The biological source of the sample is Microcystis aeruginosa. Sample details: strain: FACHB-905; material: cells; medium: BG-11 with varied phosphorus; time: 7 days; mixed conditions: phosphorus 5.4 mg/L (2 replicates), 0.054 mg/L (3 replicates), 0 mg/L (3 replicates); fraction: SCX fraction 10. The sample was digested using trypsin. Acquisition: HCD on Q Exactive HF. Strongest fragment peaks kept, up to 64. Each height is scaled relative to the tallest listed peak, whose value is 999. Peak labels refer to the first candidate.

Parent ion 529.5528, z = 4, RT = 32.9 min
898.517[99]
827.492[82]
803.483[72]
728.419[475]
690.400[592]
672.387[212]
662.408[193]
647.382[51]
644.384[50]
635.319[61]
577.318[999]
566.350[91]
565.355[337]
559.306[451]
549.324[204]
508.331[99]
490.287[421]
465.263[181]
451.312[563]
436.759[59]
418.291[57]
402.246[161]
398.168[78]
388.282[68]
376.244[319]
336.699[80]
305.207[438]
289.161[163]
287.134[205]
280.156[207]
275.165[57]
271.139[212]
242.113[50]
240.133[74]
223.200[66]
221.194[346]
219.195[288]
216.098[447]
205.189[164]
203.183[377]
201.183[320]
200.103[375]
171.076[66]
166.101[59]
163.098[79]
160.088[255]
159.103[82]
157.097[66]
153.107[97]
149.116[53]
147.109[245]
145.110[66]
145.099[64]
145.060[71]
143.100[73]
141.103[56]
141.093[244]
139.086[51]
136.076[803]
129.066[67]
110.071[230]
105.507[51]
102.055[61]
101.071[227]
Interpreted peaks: imm. Q = 101.071 | int GA = 129.066 | imm. Y = 136.076 | int SG = 145.060 | int SGA = 216.098 | int AAQ = 271.139 | int SGAA = 287.134 | tag ion = 305.207 | b(1) = 376.244 | y(1) = 451.312 | b(2) = 490.287 | a(3) = 549.324 | b(3)-H2O = 559.306 | y(2) = 565.355 | b(3) = 577.318 | a(4) = 662.408 | b(4)-H2O = 672.387 | b(4) = 690.400 | y(3) = 728.419 | b(5) = 803.483 | y(4) = 827.492 | y(5) = 898.517
Possible peptides:
1. [iTRAQ8plex]-ANSLISGAAQAVYNK[iTRAQ8plex] - very high, 99%
Molecular formula: C79[13C]14H155N25[15N]2O28
Monoisotopic mass: 2114.1945 Da
Error: -5.9 ppm
Explained intensity: 58%
Bonds covered: 10 of 14
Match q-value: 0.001